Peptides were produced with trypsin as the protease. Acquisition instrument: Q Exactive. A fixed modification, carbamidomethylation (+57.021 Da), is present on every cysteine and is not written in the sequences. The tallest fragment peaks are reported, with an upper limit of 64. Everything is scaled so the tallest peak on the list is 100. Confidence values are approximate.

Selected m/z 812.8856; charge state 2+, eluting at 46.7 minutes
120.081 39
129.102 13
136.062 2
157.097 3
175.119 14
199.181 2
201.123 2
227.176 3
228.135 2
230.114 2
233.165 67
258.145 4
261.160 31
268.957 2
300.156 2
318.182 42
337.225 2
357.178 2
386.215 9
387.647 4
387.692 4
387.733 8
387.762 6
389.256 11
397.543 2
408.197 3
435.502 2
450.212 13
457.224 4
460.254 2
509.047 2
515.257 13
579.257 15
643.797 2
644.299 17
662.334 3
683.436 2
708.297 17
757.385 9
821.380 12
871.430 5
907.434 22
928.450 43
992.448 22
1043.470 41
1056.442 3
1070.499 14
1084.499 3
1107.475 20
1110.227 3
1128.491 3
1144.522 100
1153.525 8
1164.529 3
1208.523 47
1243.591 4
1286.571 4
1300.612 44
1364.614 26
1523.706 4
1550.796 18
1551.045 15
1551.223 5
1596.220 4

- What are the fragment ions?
  120.081 F immonium
129.102 internal-GV-CO
157.097 internal-GV
175.119 y1
201.123 internal-VT
228.135 internal-NL
233.165 a2
258.145 internal-GVT
261.160 b2
318.182 b3
357.178 internal-NLE
386.215 y4-CH4SO
450.212 y4
515.257 y5-CH4SO
579.257 y5
644.299 y6-CH4SO
708.297 y6
757.385 y7-CH4SO
821.380 y7
871.430 y8-CH4SO
928.450 y9-CH4SO
992.448 y9
1043.470 y10-CH4SO
1107.475 y10
1144.522 y11-CH4SO
1208.523 y11
1243.591 y12-CH4SO
1300.612 y13-CH4SO
1364.614 y13

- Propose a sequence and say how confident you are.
  FIGVTDGNLEEGAM[+15.9949]R
Probability: 0.99
Also possible: n/a
Apparently also in the isolation window: FIM[+15.9949]M[+15.9949]YGSTAMGIDR [z=2] - b3 408.197, y4 460.254, y6 662.334, y9 907.434, y10 1070.499